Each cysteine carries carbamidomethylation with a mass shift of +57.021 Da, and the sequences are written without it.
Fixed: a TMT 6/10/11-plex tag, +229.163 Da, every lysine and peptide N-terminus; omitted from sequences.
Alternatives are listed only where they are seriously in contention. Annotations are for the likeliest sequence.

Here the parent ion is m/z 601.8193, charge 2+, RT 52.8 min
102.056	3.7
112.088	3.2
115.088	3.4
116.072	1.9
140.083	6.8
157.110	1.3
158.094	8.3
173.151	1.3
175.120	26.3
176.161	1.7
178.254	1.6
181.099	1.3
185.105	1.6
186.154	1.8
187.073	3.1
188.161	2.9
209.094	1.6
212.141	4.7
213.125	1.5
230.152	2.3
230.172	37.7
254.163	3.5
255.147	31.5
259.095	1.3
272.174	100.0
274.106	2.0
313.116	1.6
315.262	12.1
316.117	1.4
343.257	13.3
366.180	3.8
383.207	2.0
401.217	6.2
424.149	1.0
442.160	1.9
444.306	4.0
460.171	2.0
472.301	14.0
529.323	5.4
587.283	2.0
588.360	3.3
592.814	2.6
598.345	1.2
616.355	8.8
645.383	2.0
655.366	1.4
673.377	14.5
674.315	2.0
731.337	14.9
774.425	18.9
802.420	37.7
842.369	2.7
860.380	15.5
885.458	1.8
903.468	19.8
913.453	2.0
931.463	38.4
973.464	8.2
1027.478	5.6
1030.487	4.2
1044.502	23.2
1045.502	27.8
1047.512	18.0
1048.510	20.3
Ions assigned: 175.120 -> y1, 272.174 -> y2, 401.217 -> y3, 587.283 -> y5, 674.315 -> y6, 731.337 -> y7, 860.380 -> y8, 343.257 -> b1, 472.301 -> b2, 529.323 -> b3, 616.355 -> b4, 673.377 -> b5, 802.420 -> b6, 931.463 -> b7, 157.110 -> y1-H2O, 158.094 -> y1-NH3, 254.163 -> y2-H2O, 255.147 -> y2-NH3, 383.207 -> y3-H2O, 842.369 -> y8-H2O, 598.345 -> b4-H2O, 655.366 -> b5-H2O, 913.453 -> b7-H2O, 315.262 -> a1, 444.306 -> a2, 588.360 -> a4, 645.383 -> a5, 774.425 -> a6, 903.468 -> a7, 592.814 -> p-H2O 2+, 187.073 -> int(EG), 259.095 -> int(EE), 274.106 -> int(EGS), 316.117 -> int(GEE), 102.056 -> imm. E, 112.088 -> imm. R-NH3, 230.172 -> tag ion
First choice: IEGSGEEPR (very high)
PTMs: only the fixed ones; Mass error: +8.2 ppm; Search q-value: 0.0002; Order taken from the database: none

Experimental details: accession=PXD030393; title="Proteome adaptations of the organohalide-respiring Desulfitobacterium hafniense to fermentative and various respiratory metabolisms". The sample derives from Desulfitobacterium hafniense DCB-2. Digestion: trypsin. Mass spectrometer: Orbitrap Fusion Lumos. Fragmentation method: HCD.